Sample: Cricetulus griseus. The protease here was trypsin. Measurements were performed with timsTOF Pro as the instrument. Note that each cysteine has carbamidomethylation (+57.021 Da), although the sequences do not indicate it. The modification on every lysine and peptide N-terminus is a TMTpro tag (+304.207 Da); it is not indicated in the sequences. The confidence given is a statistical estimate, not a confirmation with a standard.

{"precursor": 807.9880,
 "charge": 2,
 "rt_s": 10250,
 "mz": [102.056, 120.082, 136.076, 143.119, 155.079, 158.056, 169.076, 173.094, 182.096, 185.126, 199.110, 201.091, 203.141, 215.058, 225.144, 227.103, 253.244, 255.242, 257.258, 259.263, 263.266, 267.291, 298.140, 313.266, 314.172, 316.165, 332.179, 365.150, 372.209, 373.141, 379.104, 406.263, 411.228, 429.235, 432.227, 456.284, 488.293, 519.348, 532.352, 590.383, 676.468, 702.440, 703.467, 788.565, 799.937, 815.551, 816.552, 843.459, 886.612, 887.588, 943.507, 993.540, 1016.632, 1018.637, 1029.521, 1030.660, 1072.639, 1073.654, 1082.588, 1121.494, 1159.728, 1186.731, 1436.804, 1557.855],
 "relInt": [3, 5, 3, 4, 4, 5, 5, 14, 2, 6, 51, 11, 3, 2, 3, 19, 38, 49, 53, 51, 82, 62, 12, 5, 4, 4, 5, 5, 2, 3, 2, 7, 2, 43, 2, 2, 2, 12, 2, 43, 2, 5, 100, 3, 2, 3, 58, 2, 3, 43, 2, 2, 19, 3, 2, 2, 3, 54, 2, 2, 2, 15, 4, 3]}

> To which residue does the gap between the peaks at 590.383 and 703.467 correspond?
The peaks are 113.084 apart, matching leucine or isoleucine (L/I) with residue mass 113.084.

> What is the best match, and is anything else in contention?
- TIAIIAEGIPEAL (99%)

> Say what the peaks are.
y2 = 203.141 | y3 = 332.179 | y4 = 429.235 | b1 = 406.263 | b2 = 519.348 | b3 = 590.383 | b4 = 703.467 | b5 = 816.552 | b6 = 887.588 | b7 = 1016.632 | b8 = 1073.654 | b9 = 1186.731 | y3-H2O = 314.172 | y4-H2O = 411.228 | internal PE-CO = 199.110 | internal PE = 227.103 | internal PEA = 298.140 | immonium E = 102.056